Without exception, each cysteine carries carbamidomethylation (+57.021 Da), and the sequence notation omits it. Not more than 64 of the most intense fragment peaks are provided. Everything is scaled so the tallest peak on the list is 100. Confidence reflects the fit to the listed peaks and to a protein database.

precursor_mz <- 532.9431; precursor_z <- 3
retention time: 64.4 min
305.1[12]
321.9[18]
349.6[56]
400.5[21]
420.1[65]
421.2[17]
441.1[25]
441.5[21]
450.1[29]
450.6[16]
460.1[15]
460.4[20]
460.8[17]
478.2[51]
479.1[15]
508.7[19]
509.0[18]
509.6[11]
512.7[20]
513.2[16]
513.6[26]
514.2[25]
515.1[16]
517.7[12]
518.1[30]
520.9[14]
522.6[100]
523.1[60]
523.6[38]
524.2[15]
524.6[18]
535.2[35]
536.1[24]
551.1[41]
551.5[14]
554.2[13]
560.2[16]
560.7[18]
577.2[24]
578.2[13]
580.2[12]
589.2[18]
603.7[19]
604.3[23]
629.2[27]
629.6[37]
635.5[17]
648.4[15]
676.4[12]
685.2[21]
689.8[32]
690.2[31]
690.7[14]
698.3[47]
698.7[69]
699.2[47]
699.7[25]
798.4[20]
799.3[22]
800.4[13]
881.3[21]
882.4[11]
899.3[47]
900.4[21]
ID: TVFHAELTYGGVFR (confidence 98%)
Elemental formula: C75H109N19O20
Monoisotopic mass: 1595.8096 Da
Explained intensity: 29%
Residues the ladder does not order: T1-V2, F3-E6, G11-V12, F13-R14
Labelled peaks: y12++ = 698.7; y6++ = 349.6; y4 = 478.2; b8 = 899.3; y6 = 698.3; y5 = 535.2; b8++ = 450.1; y7 = 799.3; b8 isotope = 900.4; b6 = 685.2; b7 = 798.4; y2 = 321.9; b10++ = 560.2; y4 isotope = 479.1; y7 isotope = 800.4

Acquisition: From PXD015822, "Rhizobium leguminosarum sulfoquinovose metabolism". The sample under study is from Rhizobium cf. leguminosarum. Conditions of this sample: material: whole cell lysate; treatment: sulfoquinovose. Enzyme: trypsin. Measured on LTQ Orbitrap Elite (CID). Fragment tolerance: 0.5 m/z.